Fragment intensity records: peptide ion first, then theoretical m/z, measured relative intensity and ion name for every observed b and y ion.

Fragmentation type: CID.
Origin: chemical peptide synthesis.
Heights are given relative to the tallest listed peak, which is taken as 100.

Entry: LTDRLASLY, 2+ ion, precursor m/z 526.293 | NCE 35
#1 182.081 (30%) y1
#2 215.139 (3%) b2
#3 243.637 (1%) b4²⁺
#4 295.165 (16%) y2
#5 300.179 (1%) b5²⁺
#6 330.166 (1%) b3
#7 335.698 (1%) b6²⁺
#8 379.214 (4%) b7²⁺
#9 382.197 (17%) y3
#10 435.756 (33%) b8²⁺
#11 453.234 (4%) y4
#12 469.751 (1%) y8²⁺
#13 486.267 (4%) b4
#14 566.318 (2%) y5
#15 599.351 (9%) b5
#16 670.388 (62%) b6
#17 722.420 (2%) y6
#18 757.420 (37%) b7
#19 837.446 (13%) y7
#20 870.504 (100%) b8
#21 938.494 (3%) y8

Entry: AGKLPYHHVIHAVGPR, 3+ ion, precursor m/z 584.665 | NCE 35
#1 165.100 (1%) y3²⁺
#2 175.119 (1%) y1
#3 234.152 (1%) b5²⁺
#4 250.153 (1%) y5²⁺
#5 257.161 (6%) b3
#6 272.172 (1%) y2
#7 318.682 (6%) y6²⁺
#8 329.193 (4%) y3
#9 370.245 (35%) b4
#10 375.224 (2%) y7²⁺
#11 384.214 (1%) b7²⁺
#12 424.759 (3%) y8²⁺
#13 428.262 (7%) y4
#14 452.743 (8%) b8²⁺
#15 467.298 (1%) b5
#16 493.288 (12%) y9²⁺
#17 499.299 (17%) y5
#18 558.819 (7%) b10²⁺
#19 561.818 (11%) y10²⁺
#20 627.349 (11%) b11²⁺
#21 630.361 (1%) b6
#22 636.358 (17%) y6
#23 643.349 (6%) y11²⁺
#24 662.867 (3%) b12²⁺
#25 691.876 (100%) y12²⁺
#26 712.401 (6%) b13²⁺
#27 740.912 (2%) b14²⁺
#28 748.418 (59%) y13²⁺
#29 749.442 (48%) y7
#30 767.420 (7%) b7
#31 789.439 (1%) b15²⁺
#32 812.465 (2%) y14²⁺
#33 840.976 (1%) y15²⁺
#34 848.510 (12%) y8
#35 904.479 (1%) b8
#36 985.569 (7%) y9
#37 1003.547 (1%) b9
#38 1116.631 (2%) b10
#39 1122.628 (1%) y10
#40 1285.691 (1%) y11
#41 1324.727 (1%) b12

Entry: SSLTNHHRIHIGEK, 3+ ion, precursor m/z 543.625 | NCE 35
#1 167.092 (1%) y3²⁺
#2 175.071 (5%) b2
#3 276.155 (1%) y2
#4 288.155 (1%) b3
#5 292.164 (1%) y5²⁺
#6 320.656 (1%) b6²⁺
#7 333.177 (5%) y3
#8 348.706 (1%) y6²⁺
#9 389.186 (3%) b7²⁺
#10 389.203 (3%) b4
#11 426.756 (9%) y7²⁺
#12 446.261 (8%) y4
#13 467.236 (12%) b8²⁺
#14 495.286 (28%) y8²⁺
#15 503.246 (6%) b5
#16 523.778 (4%) b9²⁺
#17 563.815 (12%) y9²⁺
#18 583.320 (6%) y5
#19 592.308 (16%) b10²⁺
#20 620.837 (33%) y10²⁺
#21 640.305 (10%) b6
#22 648.850 (10%) b11²⁺
#23 671.360 (100%) y11²⁺
#24 677.360 (13%) b12²⁺
#25 696.404 (6%) y6
#26 727.902 (96%) y12²⁺
#27 741.882 (71%) b13²⁺
#28 771.418 (13%) y13²⁺
#29 777.364 (4%) b7
#30 852.505 (1%) y7
#31 933.465 (1%) b8
#32 989.564 (2%) y8
#33 1046.549 (1%) b9
#34 1126.623 (1%) y9
#35 1183.608 (1%) b10

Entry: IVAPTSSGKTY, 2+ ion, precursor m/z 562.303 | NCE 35
#1 182.081 (7%) y1
#2 213.160 (38%) b2
#3 283.129 (7%) y2
#4 284.197 (34%) b3
#5 372.182 (1%) y7²⁺
#6 381.250 (1%) b4
#7 420.709 (28%) y8²⁺
#8 421.243 (28%) b9²⁺
#9 456.227 (79%) y9²⁺
#10 468.245 (5%) y4
#11 471.766 (50%) b10²⁺
#12 482.297 (7%) b5
#13 505.761 (1%) y10²⁺
#14 555.277 (5%) y5
#15 569.329 (1%) b6
#16 642.309 (10%) y6
#17 656.361 (3%) b7
#18 713.383 (1%) b8
#19 743.357 (3%) y7
#20 840.410 (100%) y8
#21 841.478 (35%) b9
#22 911.447 (82%) y9
#23 942.525 (10%) b10
#24 1010.515 (2%) y10

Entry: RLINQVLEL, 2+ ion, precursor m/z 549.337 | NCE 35
#1 249.163 (6%) b4²⁺
#2 261.145 (9%) y2
#3 270.192 (1%) b2
#4 313.193 (1%) b5²⁺
#5 362.727 (4%) b6²⁺
#6 374.229 (7%) y3
#7 383.277 (4%) b3
#8 419.269 (15%) b7²⁺
#9 473.297 (3%) y4
#10 483.790 (100%) b8²⁺
#11 497.319 (4%) b4
#12 601.356 (4%) y5
#13 625.378 (4%) b5
#14 715.398 (3%) y6
#15 724.446 (19%) b6
#16 828.483 (1%) y7
#17 837.531 (39%) b7
#18 941.567 (1%) y8
#19 966.573 (16%) b8

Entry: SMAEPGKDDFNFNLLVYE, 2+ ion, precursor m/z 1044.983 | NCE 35
#1 290.117 (1%) b3
#2 311.124 (6%) y2
#3 410.192 (5%) y3
#4 419.159 (8%) b4
#5 466.195 (1%) b9²⁺
#6 516.212 (1%) b5
#7 523.276 (6%) y4
#8 573.234 (1%) b6
#9 636.360 (2%) y5
#10 670.285 (1%) b12²⁺
#11 701.329 (6%) b7
#12 727.306 (5%) b13²⁺
#13 750.403 (5%) y6
#14 758.870 (4%) y12²⁺
#15 783.848 (23%) b14²⁺
#16 816.356 (9%) b8
#17 835.907 (50%) y14²⁺
#18 840.390 (40%) b15²⁺
#19 889.925 (100%) b16²⁺
#20 897.472 (4%) y7
#21 900.428 (6%) y15²⁺
#22 931.383 (5%) b9
#23 935.947 (5%) y16²⁺
#24 1001.467 (1%) y17²⁺
#25 1011.515 (3%) y8
#26 1078.451 (8%) b10
#27 1158.583 (2%) y9
#28 1192.494 (6%) b11
#29 1273.610 (1%) y10
#30 1339.562 (12%) b12
#31 1388.637 (1%) y11
#32 1453.605 (8%) b13
#33 1516.732 (1%) y12
#34 1566.689 (18%) b14
#35 1573.753 (1%) y13
#36 1670.806 (11%) y14
#37 1679.773 (20%) b15
#38 1778.842 (16%) b16
#39 1799.849 (1%) y15
#40 1870.886 (1%) y16

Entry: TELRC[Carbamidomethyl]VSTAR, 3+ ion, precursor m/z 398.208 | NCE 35
#1 174.106 (1%) y3²⁺
#2 175.119 (3%) y1
#3 217.622 (3%) y4²⁺
#4 231.098 (23%) b2
#5 246.156 (2%) y2
#6 250.645 (1%) b4²⁺
#7 267.156 (1%) y5²⁺
#8 330.660 (4%) b5²⁺
#9 344.182 (3%) b3
#10 347.171 (10%) y6²⁺
#11 347.204 (10%) y3
#12 380.195 (28%) b6²⁺
#13 423.711 (7%) b7²⁺
#14 425.222 (10%) y7²⁺
#15 434.236 (28%) y4
#16 474.234 (2%) b8²⁺
#17 481.764 (100%) y8²⁺
#18 500.283 (1%) b4
#19 509.753 (1%) b9²⁺
#20 533.304 (4%) y5
#21 546.285 (10%) y9²⁺
#22 660.313 (2%) b5
#23 693.335 (1%) y6
#24 759.382 (1%) b6
#25 846.414 (1%) b7
#26 849.436 (1%) y7

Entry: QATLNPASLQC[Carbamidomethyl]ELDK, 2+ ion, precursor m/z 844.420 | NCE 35
#1 262.140 (1%) y2
#2 301.151 (1%) b3
#3 375.224 (2%) y3
#4 414.235 (2%) b4
#5 453.223 (1%) y7²⁺
#6 504.266 (2%) y4
#7 528.278 (8%) b5
#8 532.258 (1%) y9²⁺
#9 580.784 (5%) y10²⁺
#10 625.330 (1%) b6
#11 637.806 (4%) y11²⁺
#12 664.297 (10%) y5
#13 694.348 (1%) y12²⁺
#14 696.367 (2%) b7
#15 744.872 (5%) y13²⁺
#16 780.390 (2%) y14²⁺
#17 783.400 (2%) b8
#18 792.356 (13%) y6
#19 896.484 (3%) b9
#20 905.440 (10%) y7
#21 992.472 (18%) y8
#22 1024.542 (2%) b10
#23 1063.509 (4%) y9
#24 1160.562 (100%) y10
#25 1184.573 (1%) b11
#26 1274.604 (25%) y11
#27 1313.615 (1%) b12
#28 1387.689 (5%) y12
#29 1426.699 (1%) b13
#30 1488.736 (5%) y13
#31 1541.726 (2%) b14
#32 1559.773 (1%) y14

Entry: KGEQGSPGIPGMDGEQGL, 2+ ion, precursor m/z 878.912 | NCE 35
#1 315.166 (1%) b3
#2 317.182 (1%) y3
#3 443.225 (1%) b4
#4 446.225 (1%) y4
#5 476.248 (1%) b10²⁺
#6 500.246 (1%) b5
#7 503.246 (1%) y5
#8 570.279 (2%) b12²⁺
#9 587.278 (11%) b6
#10 618.273 (3%) y6
#11 656.304 (1%) b14²⁺
#12 684.331 (1%) b7
#13 720.825 (1%) b15²⁺
#14 741.353 (2%) b8
#15 749.313 (2%) y7
#16 784.854 (8%) b16²⁺
#17 806.335 (1%) y8
#18 813.365 (12%) b17²⁺
#19 854.437 (100%) b9
#20 903.388 (99%) y9
#21 951.489 (1%) b10
#22 1008.511 (1%) b11
#23 1016.472 (1%) y10
#24 1073.493 (1%) y11
#25 1139.551 (4%) b12
#26 1170.546 (15%) y12
#27 1254.578 (3%) b13
#28 1257.578 (1%) y13
#29 1311.600 (1%) b14
#30 1314.599 (1%) y14
#31 1440.642 (3%) b15
#32 1442.658 (1%) y15
#33 1571.701 (1%) y16
#34 1625.722 (1%) b17
#35 1628.722 (1%) y17